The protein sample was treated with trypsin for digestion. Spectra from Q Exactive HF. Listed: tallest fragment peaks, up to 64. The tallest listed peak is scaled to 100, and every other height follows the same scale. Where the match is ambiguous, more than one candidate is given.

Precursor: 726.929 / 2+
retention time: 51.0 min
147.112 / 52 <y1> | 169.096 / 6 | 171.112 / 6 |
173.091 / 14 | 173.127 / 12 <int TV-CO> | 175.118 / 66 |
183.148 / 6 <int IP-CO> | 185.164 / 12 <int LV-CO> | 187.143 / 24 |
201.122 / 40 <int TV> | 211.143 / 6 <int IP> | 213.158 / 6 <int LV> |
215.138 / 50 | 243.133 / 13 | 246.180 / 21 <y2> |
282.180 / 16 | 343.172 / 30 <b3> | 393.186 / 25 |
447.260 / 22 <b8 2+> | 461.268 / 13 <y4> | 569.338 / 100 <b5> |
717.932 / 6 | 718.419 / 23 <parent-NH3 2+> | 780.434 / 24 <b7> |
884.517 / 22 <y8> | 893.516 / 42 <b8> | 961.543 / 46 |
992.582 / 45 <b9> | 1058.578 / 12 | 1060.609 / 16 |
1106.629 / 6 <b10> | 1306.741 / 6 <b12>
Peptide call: RADLIPNLVNTVK
Probability: 0.99
Alternatives: nothing close
PTMs: none
Elemental formula: C64H113N19O19
Matched intensity: 62%
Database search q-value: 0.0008
Residues the ladder does not order: R1-D3, P6-N7